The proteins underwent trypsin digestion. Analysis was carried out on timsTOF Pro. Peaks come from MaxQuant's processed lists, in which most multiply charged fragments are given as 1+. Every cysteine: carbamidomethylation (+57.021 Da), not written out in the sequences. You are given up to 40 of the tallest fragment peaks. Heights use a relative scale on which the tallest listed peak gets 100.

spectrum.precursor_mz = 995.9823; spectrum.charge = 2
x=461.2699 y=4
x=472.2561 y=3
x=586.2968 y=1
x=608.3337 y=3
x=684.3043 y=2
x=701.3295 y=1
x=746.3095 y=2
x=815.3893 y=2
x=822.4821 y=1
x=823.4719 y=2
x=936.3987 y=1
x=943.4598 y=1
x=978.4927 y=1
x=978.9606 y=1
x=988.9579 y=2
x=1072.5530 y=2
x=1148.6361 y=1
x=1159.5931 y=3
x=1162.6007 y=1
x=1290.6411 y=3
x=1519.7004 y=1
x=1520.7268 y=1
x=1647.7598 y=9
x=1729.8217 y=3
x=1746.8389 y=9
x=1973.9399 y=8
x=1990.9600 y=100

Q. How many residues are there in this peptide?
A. Length: 16 residues.

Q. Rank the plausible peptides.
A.
1. MLVQNDMSSYK[+86.0368]FNSLK [0.90]

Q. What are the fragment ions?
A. 461.2699 y_4 | 472.2561 b_4 | 586.2968 b_5 | 608.3337 y_5 | 684.3043 b_6-NH3 | 701.3295 b_6 | 815.3893 y_13-H2O++ | 822.4821 y_6 | 1072.5530 y_8 | 1159.5931 y_9 | 1290.6411 y_10 | 1519.7004 y_12 | 1647.7598 y_13 | 1729.8217 y_14-NH3 | 1746.8389 y_14 | 1990.9600 parent

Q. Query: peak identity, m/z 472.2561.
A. m/z 472.2561 represents b_4, namely the first 4 residues (MLVQ), charge 1+.

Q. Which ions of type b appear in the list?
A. b4, b5 and b6.

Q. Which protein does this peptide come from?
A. Acyl-coenzyme A synthetase ACSM3, mitochondrial (Acsm3, Q3UNX5), residues 326 to 341.